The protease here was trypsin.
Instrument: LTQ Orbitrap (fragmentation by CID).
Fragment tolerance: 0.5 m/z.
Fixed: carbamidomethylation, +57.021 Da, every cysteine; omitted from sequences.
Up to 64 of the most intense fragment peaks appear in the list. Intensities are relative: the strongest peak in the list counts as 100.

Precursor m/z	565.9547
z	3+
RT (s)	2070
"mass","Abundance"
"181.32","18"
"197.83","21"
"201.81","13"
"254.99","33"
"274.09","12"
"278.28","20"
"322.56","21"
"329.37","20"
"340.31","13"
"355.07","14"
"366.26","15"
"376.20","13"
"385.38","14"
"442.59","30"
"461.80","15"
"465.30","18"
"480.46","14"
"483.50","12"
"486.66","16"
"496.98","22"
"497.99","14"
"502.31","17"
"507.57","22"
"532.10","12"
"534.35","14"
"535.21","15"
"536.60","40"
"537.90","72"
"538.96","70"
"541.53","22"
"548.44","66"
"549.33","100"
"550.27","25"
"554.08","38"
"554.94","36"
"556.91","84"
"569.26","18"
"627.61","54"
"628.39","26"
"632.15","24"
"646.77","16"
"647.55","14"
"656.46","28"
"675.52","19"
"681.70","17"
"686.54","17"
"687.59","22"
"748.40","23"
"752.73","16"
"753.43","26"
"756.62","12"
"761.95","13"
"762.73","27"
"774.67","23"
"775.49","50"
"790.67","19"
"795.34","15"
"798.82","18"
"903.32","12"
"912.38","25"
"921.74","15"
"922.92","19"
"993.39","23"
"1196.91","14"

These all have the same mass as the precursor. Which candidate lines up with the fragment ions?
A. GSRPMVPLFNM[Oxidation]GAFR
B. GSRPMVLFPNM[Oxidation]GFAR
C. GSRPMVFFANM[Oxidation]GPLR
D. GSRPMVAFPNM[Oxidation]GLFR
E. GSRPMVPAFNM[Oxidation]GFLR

Answer: C

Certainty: 0.99
Peak identities: 385.38 (y3), 442.59 (y4), 535.21 (y9++), 554.08 (b10++), 627.61 (b11++), 656.46 (b12++), 774.67 (y7), 775.49 (b7), 921.74 (y8), 993.39 (b9)